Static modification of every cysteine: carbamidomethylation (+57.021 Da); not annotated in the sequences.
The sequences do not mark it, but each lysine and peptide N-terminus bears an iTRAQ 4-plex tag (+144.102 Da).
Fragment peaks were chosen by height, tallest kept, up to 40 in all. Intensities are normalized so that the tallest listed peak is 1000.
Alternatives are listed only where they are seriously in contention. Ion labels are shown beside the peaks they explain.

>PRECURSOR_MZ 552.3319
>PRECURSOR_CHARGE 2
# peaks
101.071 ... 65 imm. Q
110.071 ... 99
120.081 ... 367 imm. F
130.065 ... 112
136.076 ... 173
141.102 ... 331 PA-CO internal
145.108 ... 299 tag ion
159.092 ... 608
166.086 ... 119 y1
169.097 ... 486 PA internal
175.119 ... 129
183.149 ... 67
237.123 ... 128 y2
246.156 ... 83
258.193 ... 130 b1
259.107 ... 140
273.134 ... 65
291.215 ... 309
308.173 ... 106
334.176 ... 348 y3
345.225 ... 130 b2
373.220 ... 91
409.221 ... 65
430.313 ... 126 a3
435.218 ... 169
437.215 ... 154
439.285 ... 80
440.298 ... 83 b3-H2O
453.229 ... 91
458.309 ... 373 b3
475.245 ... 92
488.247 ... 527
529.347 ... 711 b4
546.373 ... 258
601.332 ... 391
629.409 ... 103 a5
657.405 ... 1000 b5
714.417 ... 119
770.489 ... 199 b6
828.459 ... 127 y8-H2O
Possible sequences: {"LSLAQLPAF": "99%"}
PTMs: only the fixed ones
Monoisotopic mass: 1102.6508 Da
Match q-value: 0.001
Protein match: Leukocyte receptor cluster (LRC) member 8 (Leng8, D3YWS8)
Location: 793-801
Neutral mass: 1102.649 Da
Order taken from the database: none

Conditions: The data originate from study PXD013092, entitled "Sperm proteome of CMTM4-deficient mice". Source organism: Mus musculus. Recorded for this sample: material: sperm; itraq mix: Cmtm4 knockout and wild type. Cleaved with trypsin. What were the spectra measured on? Q Exactive.